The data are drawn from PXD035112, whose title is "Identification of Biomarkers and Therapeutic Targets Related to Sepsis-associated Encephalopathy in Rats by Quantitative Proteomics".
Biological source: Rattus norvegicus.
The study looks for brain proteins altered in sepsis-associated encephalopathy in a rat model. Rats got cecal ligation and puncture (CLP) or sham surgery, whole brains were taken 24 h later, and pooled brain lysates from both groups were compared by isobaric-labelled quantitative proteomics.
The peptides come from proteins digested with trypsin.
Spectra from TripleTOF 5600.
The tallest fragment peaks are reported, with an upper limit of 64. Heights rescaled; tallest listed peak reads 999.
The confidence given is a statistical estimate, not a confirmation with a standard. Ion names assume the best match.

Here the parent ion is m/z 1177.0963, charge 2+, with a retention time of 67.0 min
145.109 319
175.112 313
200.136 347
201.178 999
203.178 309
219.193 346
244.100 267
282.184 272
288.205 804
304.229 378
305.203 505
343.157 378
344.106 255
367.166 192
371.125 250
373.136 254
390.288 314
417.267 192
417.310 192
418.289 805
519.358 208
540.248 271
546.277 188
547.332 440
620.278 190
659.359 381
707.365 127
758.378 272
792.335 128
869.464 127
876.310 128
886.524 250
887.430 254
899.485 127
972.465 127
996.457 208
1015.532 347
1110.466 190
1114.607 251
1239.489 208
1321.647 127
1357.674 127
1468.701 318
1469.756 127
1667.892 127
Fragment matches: y2+ +IR = 288.205 | y4+ +EE = 546.277 | y5+ +I = 659.359 | y8+ +ENI = 1015.532 | y9+ +V = 1114.607 | y11+ +NE = 1357.674 | b1+ +[+304.2054]-L = 418.289 | b2+ +E = 547.332 | b3+ +C[+57.0215] = 707.365 | b5+ +C[+57.0215]E = 996.457 | b6+ +N = 1110.466 | y7-NH3+ = 869.464 | y12-H2O+ = 1468.701 | internal-NEV = 343.157
Match: [+304.2054]-LEC[+57.0215]C[+57.0215]ENEVENIIEEIR (prob. 0.99)
Explained intensity: 36%; Backbone bonds with an ion: 10 of 15; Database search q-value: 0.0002; From protein: Negative regulator of ubiquitin-like proteins 1 (Nub1, A0ABK0LZ87); Position in protein: 57-72; Order taken from the database: C4-E5, E9-I11, I15-R16